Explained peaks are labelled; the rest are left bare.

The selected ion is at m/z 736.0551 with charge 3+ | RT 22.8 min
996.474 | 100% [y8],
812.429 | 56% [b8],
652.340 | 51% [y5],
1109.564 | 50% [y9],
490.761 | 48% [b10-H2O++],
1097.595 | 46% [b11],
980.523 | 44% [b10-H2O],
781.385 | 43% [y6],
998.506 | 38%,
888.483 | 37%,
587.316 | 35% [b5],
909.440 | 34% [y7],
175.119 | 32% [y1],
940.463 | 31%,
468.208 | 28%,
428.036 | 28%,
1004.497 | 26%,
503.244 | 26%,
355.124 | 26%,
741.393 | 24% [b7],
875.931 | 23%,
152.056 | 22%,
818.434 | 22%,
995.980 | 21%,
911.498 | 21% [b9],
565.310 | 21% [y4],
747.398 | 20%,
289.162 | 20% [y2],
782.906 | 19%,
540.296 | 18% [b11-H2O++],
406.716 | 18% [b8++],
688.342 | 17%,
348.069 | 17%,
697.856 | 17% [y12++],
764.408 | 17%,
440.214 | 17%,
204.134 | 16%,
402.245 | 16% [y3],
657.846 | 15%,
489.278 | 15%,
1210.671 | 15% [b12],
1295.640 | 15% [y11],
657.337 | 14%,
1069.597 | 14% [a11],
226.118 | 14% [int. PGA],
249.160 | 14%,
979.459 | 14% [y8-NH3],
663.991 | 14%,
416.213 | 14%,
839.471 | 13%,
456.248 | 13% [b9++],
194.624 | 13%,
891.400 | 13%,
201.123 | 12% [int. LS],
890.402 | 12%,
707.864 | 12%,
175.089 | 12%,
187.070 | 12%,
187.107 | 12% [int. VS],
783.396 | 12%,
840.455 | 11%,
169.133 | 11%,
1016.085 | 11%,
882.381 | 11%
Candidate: RLSETPGAVSVISQESYINR 99%
Modifications: none; Calculated monoisotopic mass: 2205.1390 Da; Precursor mass error: +2.0 ppm; Matched intensity: 54%; Cleavages seen: 13 of 19; Source protein: TonB dependent receptor (CCNA_03615, A0A0H3CDK2); Position in protein: 58-77; Species: Caulobacter vibrioides; Measured neutral mass: 2205.143 Da

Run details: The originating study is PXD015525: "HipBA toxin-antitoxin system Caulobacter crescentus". The sample material stems from Caulobacter vibrioides NA1000. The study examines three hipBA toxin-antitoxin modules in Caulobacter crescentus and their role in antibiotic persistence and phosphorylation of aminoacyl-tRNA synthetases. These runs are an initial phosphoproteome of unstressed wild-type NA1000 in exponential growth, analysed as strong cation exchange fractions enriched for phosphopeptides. Sample conditions: strain: NA1000; material: cells; genotype: wild type; time: exponential phase; medium: PYE; extract: SCX fraction, IMAC phosphopeptide enrichment. Enzyme used for proteolysis: trypsin. MS instrument: Q Exactive | fragmentation: HCD.